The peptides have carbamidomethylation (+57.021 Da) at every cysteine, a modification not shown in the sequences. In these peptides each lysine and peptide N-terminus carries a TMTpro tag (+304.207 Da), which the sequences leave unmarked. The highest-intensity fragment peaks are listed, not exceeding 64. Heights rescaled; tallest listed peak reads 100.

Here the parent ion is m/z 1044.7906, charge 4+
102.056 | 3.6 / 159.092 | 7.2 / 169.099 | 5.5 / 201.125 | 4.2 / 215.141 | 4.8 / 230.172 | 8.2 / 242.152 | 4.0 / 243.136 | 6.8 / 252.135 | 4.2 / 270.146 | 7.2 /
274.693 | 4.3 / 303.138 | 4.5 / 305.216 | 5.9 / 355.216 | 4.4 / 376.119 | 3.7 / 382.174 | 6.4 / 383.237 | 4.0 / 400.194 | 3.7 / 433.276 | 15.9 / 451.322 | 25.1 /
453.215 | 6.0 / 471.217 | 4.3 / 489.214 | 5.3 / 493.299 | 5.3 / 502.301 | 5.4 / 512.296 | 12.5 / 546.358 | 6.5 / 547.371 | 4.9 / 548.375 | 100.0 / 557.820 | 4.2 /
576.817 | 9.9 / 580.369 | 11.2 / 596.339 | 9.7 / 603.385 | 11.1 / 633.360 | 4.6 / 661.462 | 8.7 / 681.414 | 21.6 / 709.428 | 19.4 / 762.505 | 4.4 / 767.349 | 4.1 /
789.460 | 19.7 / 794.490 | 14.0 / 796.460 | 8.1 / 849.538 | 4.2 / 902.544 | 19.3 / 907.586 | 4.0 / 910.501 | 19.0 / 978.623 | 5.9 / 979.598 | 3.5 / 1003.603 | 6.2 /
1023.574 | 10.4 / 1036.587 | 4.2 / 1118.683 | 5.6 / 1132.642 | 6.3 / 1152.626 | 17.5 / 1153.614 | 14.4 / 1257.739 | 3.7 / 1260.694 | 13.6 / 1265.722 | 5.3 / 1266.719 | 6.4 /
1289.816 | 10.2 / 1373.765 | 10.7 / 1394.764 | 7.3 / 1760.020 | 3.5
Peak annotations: {"y1": 451.32, "y2": 548.38, "y2^2": 274.69, "y3": 661.46, "y4": 762.51, "y5": 849.54, "y8": 1118.68, "b1": 433.28, "b2": 596.34, "b3": 709.43, "b4": 796.46, "b5": 910.50, "b6": 1023.57, "b7": 1152.63, "b8": 1265.72, "b9": 1394.76, "y7-H2O": 1003.60, "y7-H2O^2": 502.30, "PA internal": 169.10, "LS internal": 201.13, "TL internal": 215.14, "LQ internal": 242.15, "LE internal": 243.14, "PAT-H2O internal": 252.14, "PAT internal": 270.15, "EMD internal": 376.12, "SLQC internal": 489.21, "immonium E": 102.06, "intact tag": 305.22, "b8 isotope": 1266.72}
Hits:
1) QYLSNLELEMDEESLQTLSLQCEPATSTLPK 99%
Chemical formula: C168[13C]14H297N39[15N]4O63S2; Calculated mass: 4175.1151 Da; Precursor mass error: +4.4 ppm; Share of listed intensity explained: 55%; Protein's organism: Mus musculus; Measured neutral mass: 4175.133 Da; Residues whose order the peaks leave open: M10-E23, P24-T26
Probably mixed in: QIGWLTEQLPSGGTAPTLALLTEK (3+), giving b2 546.36, y2 580.37, b3 603.39, y3 681.41, b4 789.46, b5 902.54, y5 907.59, y6 978.62, b7 1132.64, b8 1260.69, y9 1289.82, y15 1760.02

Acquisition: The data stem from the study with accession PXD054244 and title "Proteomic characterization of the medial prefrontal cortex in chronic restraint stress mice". The biological source of the sample is Mus musculus. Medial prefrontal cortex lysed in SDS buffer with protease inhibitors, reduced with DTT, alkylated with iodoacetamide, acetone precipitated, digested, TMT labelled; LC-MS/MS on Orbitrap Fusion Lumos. The sample: material: medial prefrontal cortex. Digestion: trypsin. These spectra were measured on Orbitrap Fusion Lumos.